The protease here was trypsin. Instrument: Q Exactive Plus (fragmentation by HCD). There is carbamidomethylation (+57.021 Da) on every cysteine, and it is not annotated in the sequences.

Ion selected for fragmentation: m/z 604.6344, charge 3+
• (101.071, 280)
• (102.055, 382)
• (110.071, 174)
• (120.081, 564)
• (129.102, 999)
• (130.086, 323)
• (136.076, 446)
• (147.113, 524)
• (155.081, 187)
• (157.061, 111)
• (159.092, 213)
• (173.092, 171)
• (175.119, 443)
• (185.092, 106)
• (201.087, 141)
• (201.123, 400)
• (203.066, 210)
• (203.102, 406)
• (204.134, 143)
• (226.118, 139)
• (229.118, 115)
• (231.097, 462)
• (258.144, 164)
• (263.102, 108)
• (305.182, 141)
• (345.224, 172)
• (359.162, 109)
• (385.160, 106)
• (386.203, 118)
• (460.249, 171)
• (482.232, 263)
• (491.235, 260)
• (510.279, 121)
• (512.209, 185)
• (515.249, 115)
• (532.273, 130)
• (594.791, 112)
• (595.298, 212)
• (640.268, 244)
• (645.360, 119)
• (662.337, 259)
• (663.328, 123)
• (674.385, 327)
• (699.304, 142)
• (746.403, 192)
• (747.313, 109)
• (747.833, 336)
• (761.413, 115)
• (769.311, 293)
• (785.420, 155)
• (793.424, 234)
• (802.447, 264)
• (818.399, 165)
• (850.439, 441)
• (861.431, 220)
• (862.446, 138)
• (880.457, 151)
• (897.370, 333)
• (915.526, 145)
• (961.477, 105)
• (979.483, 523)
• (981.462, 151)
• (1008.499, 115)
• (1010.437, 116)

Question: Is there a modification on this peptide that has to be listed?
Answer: Yes, list cyclisation to pyroglutamate on the N-terminus.

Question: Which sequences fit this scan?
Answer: (pyro)-QREDQEQLQEEIKR
ID confidence: confident
Runners-up: none in contention

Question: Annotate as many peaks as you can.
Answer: y1 = 175.119, y5 = 674.385, y6 = 802.447, y7 = 915.526, b4 = 512.209, b5 = 640.268, b6 = 769.311, b6++ = 385.160, b7 = 897.370, y6-NH3 = 785.420, Imm-Q = 101.071, Imm-E = 102.055

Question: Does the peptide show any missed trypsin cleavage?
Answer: Cleavage was missed after R2 and K13, for a total of 2.

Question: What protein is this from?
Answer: A-kinase anchor protein 9 (AKAP9, Q99996), residues 1619 to 1632.